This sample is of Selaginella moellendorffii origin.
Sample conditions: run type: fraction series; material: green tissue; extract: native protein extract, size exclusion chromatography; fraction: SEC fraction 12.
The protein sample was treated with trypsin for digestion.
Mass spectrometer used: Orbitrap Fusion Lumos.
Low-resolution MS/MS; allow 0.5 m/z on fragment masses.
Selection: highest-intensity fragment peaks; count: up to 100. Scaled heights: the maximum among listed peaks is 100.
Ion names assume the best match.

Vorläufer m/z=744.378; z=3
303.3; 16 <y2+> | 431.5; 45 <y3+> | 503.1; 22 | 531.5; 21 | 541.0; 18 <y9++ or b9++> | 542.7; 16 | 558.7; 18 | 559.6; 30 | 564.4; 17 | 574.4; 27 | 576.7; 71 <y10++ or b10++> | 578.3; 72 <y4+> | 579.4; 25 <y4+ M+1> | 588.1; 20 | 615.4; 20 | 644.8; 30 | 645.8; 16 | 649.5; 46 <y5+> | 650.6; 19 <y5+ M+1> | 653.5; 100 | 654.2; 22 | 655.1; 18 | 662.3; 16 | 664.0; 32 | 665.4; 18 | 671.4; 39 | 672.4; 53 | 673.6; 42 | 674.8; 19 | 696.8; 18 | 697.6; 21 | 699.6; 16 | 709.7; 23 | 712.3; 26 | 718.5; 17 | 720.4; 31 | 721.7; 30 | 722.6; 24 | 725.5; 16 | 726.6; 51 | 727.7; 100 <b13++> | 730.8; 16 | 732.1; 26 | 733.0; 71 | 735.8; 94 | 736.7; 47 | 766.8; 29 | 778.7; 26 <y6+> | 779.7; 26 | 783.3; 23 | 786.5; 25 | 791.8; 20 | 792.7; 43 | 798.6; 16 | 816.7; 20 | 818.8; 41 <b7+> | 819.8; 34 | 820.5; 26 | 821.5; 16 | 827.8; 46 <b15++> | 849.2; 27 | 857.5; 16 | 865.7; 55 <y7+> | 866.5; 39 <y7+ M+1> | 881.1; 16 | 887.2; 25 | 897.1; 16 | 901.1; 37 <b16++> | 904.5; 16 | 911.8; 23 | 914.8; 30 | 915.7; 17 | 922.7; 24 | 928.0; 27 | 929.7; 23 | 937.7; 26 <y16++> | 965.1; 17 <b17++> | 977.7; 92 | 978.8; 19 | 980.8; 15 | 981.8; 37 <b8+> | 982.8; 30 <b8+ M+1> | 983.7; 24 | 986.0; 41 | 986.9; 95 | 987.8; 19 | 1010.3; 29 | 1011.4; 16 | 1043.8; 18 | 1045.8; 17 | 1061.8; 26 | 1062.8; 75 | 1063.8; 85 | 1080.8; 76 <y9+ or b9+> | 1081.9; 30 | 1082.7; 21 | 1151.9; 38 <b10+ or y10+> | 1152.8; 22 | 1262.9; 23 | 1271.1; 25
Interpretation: M[Oxidation]LPSLLFYVASQSEAFQQR - almost certain, 99%
Elemental formula: C101H155N25O30S; Monoisotopic mass: 2230.1092 Da; Bond coverage: 9 of 18; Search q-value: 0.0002